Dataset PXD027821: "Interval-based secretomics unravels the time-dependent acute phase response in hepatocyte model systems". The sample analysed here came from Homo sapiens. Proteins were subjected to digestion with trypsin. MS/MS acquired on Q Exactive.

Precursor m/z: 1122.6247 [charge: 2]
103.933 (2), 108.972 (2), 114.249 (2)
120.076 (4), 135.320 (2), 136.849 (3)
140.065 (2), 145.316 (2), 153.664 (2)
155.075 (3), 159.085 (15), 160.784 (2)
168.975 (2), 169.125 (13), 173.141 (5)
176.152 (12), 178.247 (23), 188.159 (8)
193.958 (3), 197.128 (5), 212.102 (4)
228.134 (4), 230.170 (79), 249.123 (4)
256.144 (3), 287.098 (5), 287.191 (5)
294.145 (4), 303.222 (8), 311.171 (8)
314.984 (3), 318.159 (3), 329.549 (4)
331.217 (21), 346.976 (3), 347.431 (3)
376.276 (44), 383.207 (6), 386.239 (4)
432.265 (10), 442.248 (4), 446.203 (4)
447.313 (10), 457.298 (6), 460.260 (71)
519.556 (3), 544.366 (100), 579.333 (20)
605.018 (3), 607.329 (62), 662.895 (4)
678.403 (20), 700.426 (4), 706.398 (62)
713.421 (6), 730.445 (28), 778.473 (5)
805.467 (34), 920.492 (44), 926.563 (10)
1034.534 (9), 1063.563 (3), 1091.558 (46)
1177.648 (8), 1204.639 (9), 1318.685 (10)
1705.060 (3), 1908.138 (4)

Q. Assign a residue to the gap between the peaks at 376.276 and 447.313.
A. The gap amounts to 71.037; the matching residue is alanine (A) at residue mass 71.037.

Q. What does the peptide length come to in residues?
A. It has 16 residues.

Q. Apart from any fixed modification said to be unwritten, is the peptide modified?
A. Yes, it is modified: a TMT 6/10/11-plex tag on the N-terminus and a TMT 6/10/11-plex tag on K16.

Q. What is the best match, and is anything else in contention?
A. (+229.16)-TEFVVDNGLNPVWPAK(+229.16)
Estimated confidence: very high, 99%
Lower-ranked matches: none in contention

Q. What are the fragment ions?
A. int. PV = 197.128; int. NP = 212.102; int. LN = 228.134; intact tag = 230.170; int. DNG = 287.098; a1 = 303.222; int. NPV = 311.171; b1 = 331.217; y1 = 376.276; int. PVW = 383.207; a2 = 432.265; b2-H2O = 442.248; y2 = 447.313; b2 = 460.260; y3 = 544.366; a3 = 579.333; b3 = 607.329; a4 = 678.403; b4 = 706.398; y4-NH3 = 713.421; y4 = 730.445; b5 = 805.467; b6 = 920.492; y6 = 926.563; b7 = 1034.534; a8 = 1063.563; b8 = 1091.558; b9 = 1204.639; b10 = 1318.685